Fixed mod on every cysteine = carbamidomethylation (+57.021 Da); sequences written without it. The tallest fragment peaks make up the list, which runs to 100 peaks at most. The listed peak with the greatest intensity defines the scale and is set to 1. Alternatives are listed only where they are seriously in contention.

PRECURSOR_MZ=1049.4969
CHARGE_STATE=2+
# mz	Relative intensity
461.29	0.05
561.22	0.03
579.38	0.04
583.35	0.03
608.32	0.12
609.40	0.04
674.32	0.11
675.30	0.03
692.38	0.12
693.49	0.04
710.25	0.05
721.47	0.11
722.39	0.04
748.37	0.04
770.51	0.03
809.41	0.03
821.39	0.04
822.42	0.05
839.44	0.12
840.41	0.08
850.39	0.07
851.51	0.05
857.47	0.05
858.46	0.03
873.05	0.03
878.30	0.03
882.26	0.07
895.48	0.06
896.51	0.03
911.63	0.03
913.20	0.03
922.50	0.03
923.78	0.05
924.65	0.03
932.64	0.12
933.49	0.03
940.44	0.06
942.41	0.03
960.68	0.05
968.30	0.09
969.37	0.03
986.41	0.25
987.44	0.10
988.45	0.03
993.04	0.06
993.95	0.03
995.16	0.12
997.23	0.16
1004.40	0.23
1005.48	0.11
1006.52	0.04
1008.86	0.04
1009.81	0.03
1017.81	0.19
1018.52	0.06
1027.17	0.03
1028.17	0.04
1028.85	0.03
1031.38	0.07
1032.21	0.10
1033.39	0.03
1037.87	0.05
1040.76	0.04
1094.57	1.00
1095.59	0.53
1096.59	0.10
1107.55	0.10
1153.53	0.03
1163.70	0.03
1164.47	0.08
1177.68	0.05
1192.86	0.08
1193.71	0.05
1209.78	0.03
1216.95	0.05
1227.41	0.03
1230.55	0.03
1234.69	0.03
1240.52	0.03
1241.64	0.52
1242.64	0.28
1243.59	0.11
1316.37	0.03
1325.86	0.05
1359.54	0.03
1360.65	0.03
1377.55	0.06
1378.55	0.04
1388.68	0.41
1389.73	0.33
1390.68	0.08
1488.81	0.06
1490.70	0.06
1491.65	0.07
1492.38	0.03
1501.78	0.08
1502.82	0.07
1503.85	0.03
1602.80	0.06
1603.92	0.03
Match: SFTCTLFM(+15.99)PFEIFNSIK
Est. probability: 90%
Mods: oxidation on M8; Chemical formula: C98H144N20O27S2; Explained intensity: 61%; Cleavages seen: 10 of 16; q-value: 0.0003; Precursor neutral mass: 2096.979 Da
Fragment annotation: 461.29 [y4]; 608.32 [y5]; 609.40 [y5 M+1]; 692.38 [b6-H2O]; 693.49 [b6-H2O M+1]; 710.25 [b6]; 721.47 [y6]; 722.39 [y6 M+1]; 839.44 [b7-H2O]; 840.41 [b7-H2O M+1]; 850.39 [y7]; 851.51 [y7 M+1]; 857.47 [b7]; 858.46 [b7 M+1]; 932.64 [y15++]; 986.41 [b8-H2O]; 987.44 [b8-H2O M+1]; 1004.40 [b8]; 1005.48 [b8 M+1]; 1094.57 [y9]; 1095.59 [y9 M+1]; 1230.55 [b10-H2O]; 1241.64 [y10]; 1242.64 [y10 M+1]; 1359.54 [b11-H2O]; 1377.55 [b11]; 1378.55 [b11 M+1]; 1388.68 [y11]; 1389.73 [y11 M+1]; 1490.70 [b12]; 1491.65 [b12 M+1]; 1501.78 [y12]; 1502.82 [y12 M+1]; 1602.80 [y13]; 1603.92 [y13 M+1]

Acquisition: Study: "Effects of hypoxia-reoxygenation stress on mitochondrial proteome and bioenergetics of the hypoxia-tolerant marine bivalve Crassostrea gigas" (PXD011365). The sample analysed here came from Magallana gigas. The sample: material: gill mitochondria; extract: phosphoprotein-enriched mitochondrial proteins. Protease: trypsin. The fragment scans are low resolution (about ±0.5 m/z).